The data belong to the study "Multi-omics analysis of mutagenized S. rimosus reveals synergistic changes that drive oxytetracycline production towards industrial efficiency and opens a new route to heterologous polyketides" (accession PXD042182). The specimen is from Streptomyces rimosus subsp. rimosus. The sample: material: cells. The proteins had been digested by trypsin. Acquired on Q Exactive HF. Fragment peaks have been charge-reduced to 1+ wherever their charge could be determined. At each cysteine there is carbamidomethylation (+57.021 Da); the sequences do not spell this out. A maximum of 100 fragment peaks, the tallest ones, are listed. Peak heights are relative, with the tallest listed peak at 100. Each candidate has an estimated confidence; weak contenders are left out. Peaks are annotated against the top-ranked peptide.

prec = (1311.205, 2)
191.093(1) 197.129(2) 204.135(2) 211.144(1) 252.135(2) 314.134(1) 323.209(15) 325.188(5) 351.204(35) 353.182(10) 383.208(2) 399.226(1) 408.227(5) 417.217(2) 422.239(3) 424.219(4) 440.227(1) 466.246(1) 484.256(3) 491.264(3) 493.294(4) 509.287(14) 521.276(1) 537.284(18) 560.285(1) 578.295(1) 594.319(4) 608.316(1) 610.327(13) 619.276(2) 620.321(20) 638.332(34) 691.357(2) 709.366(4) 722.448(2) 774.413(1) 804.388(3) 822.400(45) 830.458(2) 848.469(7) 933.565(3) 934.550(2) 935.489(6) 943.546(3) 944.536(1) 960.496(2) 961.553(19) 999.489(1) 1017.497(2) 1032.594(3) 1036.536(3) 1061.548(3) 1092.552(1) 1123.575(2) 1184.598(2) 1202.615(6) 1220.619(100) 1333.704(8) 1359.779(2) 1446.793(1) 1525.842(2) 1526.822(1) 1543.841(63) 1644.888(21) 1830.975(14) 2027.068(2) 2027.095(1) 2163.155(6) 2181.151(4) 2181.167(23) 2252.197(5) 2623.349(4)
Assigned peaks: 197.129: internal PV | 204.135: y2 | 211.144: internal PL | 252.135: internal PGP | 314.134: internal PDT | 325.188: internal GVAP | 351.204: y3 | 353.182: b4-NH3 | 383.208: internal PVW | 399.226: internal IPST | 408.227: y4 | 424.219: b5-NH3 | 484.256: internal PVWT | 491.264: y5-H2O | 521.276: b6-NH3 | 537.284: internal PGPVW | 578.295: b7-NH3 | 610.327: y6 | 619.276: internal PDTTGF | 638.332: internal PGPVWT | 774.413: b9-NH3 | 804.388: y8-H2O | 822.400: y8 | 935.489: y9 | 960.496: b10-NH3 | 1036.536: y10 | 1061.548: b11-NH3 | 1123.575: y11 | 1202.615: y12-H2O | 1220.619: y12 | 1333.704: y13 | 1446.793: y14 | 1525.842: y15-H2O | 1526.822: y15-NH3 | 1543.841: y15 | 1644.888: y16 | 1830.975: y17 | 2027.095: y19 | 2163.155: y21-H2O | 2181.167: y21 | 2252.197: y22
Possible identities: {"VNGVAPGPVWTPLIPSTLPDTTGFGK": 0.98}
PTMs: none
Elemental formula: C122H189N29O35
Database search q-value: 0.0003
Organism: Streptomyces rimosus
Precursor neutral mass: 2620.395 Da
Order not fixed by the main ion series: V1-V4, P6-G7, P8-V9, P19-D20, G25-K26